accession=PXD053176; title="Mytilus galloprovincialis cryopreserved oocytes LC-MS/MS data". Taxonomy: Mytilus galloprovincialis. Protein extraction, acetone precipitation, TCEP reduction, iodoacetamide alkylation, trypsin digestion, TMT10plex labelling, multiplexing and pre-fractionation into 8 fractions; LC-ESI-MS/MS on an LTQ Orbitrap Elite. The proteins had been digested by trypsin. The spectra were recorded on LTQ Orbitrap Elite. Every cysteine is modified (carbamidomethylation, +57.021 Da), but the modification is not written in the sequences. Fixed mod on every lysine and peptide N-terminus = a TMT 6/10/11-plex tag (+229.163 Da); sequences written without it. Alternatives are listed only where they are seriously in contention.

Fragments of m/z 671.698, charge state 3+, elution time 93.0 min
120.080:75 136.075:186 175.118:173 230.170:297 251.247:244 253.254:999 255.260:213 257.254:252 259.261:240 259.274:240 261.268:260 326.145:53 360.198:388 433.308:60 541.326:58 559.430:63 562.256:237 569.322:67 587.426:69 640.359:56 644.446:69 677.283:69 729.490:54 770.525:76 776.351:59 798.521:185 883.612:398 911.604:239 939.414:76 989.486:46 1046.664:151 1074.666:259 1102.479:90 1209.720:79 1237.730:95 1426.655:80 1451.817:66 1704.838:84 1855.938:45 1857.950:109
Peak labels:
175.118,y1 +R
360.198,y3 +GQ
562.256,y5 +SD
677.283,y6 +D
776.351,y7 +V
939.414,y8 +Y
1102.479,y9 +Y
1426.655,y13
587.426,b1 +K
644.446,b2 +G
798.521,b4 +PG
911.604,b5 +L
1074.666,b6 +Y
1237.730,b7 +Y
1451.817,b9 +VD
559.430,a1
770.525,a4
883.612,a5
136.075,immonium Y
230.170,cleaved tag
Call: KGPGLYYVDSDGQR [99%]
Matched intensity: 48%; Bonds covered: 10 of 13; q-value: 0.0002; Source protein: Proteasome subunit beta (MGAL_10B088456, A0A8B6FB32); Protein positions: 175-188; Taxon: Mytilus galloprovincialis; Observed mass: 2012.072 Da